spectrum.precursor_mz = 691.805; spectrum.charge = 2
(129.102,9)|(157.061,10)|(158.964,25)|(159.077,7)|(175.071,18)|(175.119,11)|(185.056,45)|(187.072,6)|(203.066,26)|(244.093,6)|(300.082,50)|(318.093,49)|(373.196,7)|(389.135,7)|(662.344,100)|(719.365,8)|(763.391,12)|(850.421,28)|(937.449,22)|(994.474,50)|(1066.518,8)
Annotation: 159.077 [internal-DA-CO] | 175.071 [a2] | 175.119 [y1] | 185.056 [b2-H2O] | 187.072 [internal-DA] | 203.066 [b2] | 244.093 [internal-DAG] | 300.082 [b3-H2O] | 318.093 [b3] | 373.196 [y7-H2O(2+)] | 389.135 [b4] | 662.344 [y6] | 763.391 [y7] | 850.421 [y8] | 937.449 [y9] | 994.474 [y10]
Top hit: DSDAGSSTPTTSTR, very high
Chemical formula: C52H87N17O27
Bond coverage: 8 of 13
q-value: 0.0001
From protein: SWI/SNF-related matrix-associated actin-dependent regulator of chromatin subfamily A member 4 (SMARCA4, P51532)
Taxon: Homo sapiens
Neutral mass: 1381.595 Da
Order not shown by the fragments: D1-S2, P9-T13

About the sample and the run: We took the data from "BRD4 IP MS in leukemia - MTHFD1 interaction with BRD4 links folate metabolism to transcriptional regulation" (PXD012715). The sample originates from Homo sapiens. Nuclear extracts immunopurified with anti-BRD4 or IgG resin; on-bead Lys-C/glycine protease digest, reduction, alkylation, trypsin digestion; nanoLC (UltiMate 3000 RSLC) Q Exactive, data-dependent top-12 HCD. Sample details: material: nuclear extract of leukemia cells; treatment: anti-BRD4 pull-down; extract: BRD4 immunopurification, on-bead digest. Peptides were generated by digestion with trypsin. Spectra from Q Exactive, fragmentation method HCD.